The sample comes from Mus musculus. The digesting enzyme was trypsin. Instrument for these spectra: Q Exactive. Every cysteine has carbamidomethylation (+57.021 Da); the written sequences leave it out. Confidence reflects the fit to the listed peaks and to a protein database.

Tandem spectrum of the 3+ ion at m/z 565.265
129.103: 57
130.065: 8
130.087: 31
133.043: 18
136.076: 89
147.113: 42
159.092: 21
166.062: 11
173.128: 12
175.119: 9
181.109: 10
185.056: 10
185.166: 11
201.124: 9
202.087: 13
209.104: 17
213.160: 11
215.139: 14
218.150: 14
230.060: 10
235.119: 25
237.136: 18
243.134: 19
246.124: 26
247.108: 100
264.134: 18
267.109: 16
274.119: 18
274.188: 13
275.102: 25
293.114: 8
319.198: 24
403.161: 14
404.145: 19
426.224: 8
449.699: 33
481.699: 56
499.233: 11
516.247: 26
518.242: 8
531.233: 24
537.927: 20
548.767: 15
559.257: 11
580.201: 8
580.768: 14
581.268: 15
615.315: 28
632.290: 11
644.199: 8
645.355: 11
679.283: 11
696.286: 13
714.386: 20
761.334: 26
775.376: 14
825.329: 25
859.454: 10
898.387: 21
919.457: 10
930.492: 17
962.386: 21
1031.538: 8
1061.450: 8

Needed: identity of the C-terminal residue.
The residue is lysine (K).

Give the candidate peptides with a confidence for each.
- QYELVVHEDM[+15.9949]DTAK	99%

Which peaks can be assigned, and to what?
  136.076 imm. Y
  129.103 y1-H2O
  481.699 y8^2
  147.113 y1
  449.699 y8-CH4SO^2
  130.087 y1-NH3
  615.315 b5-H2O
  516.247 b4-H2O
  761.334 y7-CH4SO
  825.329 y7
  275.102 b2-NH3
  319.198 y3
  531.233 y9^2
  962.386 y8
  898.387 y8-CH4SO
  714.386 b6-H2O
  243.134 internal EL
  404.145 b3-NH3
  237.136 internal VH
  274.119 b2-H2O
  264.134 a2
  209.104 y4-NH3^2
  267.109 internal HE
  548.767 y10-CH4SO^2
  581.268 y10^2 isotope
  218.150 y2
  580.768 y10^2
  403.161 b3-H2O
  215.139 internal EL-CO
  696.286 y6
  185.166 internal LV-CO
  213.160 internal LV
  632.290 y6-CH4SO
  559.257 p-H2O^3
  499.233 y9-CH4SO^2
  201.124 y2-NH3
  1061.450 y9
  293.114 internal YE
  426.224 b7-H2O^2

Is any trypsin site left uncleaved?
None were missed.

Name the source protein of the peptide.
NADPH--cytochrome P450 reductase (Por, P37040), residues 244 to 257.

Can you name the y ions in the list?
y1, y2, y3, y6, y7, y8, y9 and y10.